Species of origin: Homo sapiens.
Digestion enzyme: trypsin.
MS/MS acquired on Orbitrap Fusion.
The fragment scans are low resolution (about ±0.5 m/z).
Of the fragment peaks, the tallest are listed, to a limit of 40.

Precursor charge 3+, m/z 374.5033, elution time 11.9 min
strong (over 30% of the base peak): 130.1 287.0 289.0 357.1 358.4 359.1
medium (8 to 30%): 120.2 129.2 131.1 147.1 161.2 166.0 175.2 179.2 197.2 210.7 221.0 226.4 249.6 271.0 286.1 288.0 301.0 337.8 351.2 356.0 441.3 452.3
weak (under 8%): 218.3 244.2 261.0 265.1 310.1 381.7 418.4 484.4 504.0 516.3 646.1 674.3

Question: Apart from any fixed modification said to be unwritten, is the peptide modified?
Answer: No.

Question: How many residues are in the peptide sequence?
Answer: It contains 9 residues.

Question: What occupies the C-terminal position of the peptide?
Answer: K = lysine.

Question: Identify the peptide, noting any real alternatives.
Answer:
1. QVEGMEDWK [very likely]

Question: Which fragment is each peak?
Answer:
ion	m/z
y4^2	289.0
y1-NH3	130.1
b3	357.1
y1-H2O	129.2
b6^2	337.8
y1	147.1
b6	674.3